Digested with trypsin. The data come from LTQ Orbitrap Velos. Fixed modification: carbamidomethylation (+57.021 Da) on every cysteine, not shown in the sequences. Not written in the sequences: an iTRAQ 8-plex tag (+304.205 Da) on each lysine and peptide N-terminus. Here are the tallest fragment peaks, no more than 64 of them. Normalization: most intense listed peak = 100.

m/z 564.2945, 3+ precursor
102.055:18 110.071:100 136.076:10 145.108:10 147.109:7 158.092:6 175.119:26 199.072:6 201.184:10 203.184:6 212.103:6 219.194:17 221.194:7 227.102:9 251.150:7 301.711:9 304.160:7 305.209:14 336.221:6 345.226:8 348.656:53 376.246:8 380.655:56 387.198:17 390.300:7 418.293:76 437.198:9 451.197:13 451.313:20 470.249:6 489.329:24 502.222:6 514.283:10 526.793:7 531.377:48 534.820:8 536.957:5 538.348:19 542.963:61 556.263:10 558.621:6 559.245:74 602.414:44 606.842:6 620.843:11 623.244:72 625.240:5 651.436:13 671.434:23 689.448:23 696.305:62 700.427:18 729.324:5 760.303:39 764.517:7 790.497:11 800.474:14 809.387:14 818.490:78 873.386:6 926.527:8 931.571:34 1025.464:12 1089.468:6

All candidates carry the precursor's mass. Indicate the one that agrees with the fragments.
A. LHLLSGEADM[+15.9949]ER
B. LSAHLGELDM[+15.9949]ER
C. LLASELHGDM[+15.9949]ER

Choose C, LLASELHGDM[+15.9949]ER.

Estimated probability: 99%
Identified fragments: 175.119 -> y1, 304.160 -> y2, 451.197 -> y3, 623.244 -> y5, 760.303 -> y6, 380.655 -> y6++, 873.386 -> y7, 437.198 -> y7++, 1089.468 -> y9, 418.293 -> b1, 531.377 -> b2, 602.414 -> b3, 689.448 -> b4, 818.490 -> b5, 931.571 -> b6, 534.820 -> b7++, 620.843 -> b9++, 158.092 -> y1-NH3, 387.198 -> y3-CH4SO, 502.222 -> y4-CH4SO, 559.245 -> y5-CH4SO, 696.305 -> y6-CH4SO, 348.656 -> y6-CH4SO++, 809.387 -> y7-CH4SO, 1025.464 -> y9-CH4SO, 671.434 -> b4-H2O, 800.474 -> b5-H2O, 390.300 -> a1, 790.497 -> a5, 542.963 -> p-CH4SO+++, 558.621 -> p-NH3+++, 251.150 -> internal LH, 102.055 -> immonium E, 110.071 -> immonium H, 305.209 -> intact tag